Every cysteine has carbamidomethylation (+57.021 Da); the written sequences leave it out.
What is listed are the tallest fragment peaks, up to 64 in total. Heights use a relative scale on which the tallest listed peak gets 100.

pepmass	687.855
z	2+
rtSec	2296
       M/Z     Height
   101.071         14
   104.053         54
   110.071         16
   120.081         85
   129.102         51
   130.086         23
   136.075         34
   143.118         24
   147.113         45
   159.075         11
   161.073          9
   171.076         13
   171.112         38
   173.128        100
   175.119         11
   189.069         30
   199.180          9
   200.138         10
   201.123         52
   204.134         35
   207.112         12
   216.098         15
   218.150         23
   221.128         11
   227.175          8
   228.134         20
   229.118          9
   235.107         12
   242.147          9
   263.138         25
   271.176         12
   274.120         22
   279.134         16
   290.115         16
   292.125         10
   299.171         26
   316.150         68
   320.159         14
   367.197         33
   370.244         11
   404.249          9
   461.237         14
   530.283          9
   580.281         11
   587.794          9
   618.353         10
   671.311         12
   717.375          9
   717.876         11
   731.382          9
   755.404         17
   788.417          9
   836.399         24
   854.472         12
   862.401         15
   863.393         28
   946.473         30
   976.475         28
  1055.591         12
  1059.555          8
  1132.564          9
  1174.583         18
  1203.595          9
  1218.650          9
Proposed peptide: SLDLSQNHIYGK 99%
Mods: none
Formula: C60H95N17O20
Explained intensity: 40%
Bonds covered: 7 of 11
Neutral mass: 1373.695 Da
Residues the ladder does not order: S1-L2, S5-Q6, N7-I9
Identified fragments: imm. Q at 101.07; imm. H at 110.07; y1-H2O at 129.10; y1-NH3 at 130.09; imm. Y at 136.08; y1 at 147.11; a2 at 173.13; b2 at 201.12; y2 at 204.13; b3 at 316.15; y3 at 367.20; y9++ at 530.28; y10++ at 587.79; y6 at 731.38; y8 at 946.47; y9 at 1059.56; y10 at 1174.58

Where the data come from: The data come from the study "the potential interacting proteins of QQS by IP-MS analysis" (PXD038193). Sampled organism(s): Arabidopsis thaliana. Cleavage enzyme: trypsin. Spectra were acquired by HCD fragmentation; the instrument was LTQ.